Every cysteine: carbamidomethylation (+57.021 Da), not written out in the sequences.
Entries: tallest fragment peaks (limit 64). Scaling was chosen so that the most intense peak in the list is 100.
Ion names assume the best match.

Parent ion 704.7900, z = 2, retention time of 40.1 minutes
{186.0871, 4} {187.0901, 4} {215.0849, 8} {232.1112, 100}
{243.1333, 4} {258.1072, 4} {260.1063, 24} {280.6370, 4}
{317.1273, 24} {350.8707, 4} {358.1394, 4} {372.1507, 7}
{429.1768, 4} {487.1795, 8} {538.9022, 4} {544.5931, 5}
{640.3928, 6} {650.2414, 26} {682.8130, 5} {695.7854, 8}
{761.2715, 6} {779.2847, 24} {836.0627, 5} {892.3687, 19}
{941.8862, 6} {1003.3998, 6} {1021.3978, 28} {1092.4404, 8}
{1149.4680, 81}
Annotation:
y3 372.1507
y4 487.1795
y5 650.2414
y6 779.2847
y7 892.3687
y9 1092.4404
y10 1149.4680
b2 260.1063
b3 317.1273
y6-H2O 761.2715
y8-H2O 1003.3998
a2 232.1112
prec-H2O++ 695.7854
int EL 243.1333
int GAE 258.1072
Possible peptides:
- CVGAELEYDSEH: secure, 99%
Formula: C58H85N15O24S | Theoretical neutral mass: 1407.5613 Da | Precursor mass error: +3.0 ppm | Source protein: Adipose-secreted signaling protein (ADISSP, Q9GZN8) | Protein's organism: Homo sapiens | Order not fixed by the main ion series: C1-V2, A4-E5, S10-H12

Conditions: The sample is from Homo sapiens. Recorded for this sample: material: exosomes (extracellular vesicles) from AML blasts; clinical group: acute myeloid leukemia; method: LC-MS/MS, Q Exactive. Fragmentation was done with HCD.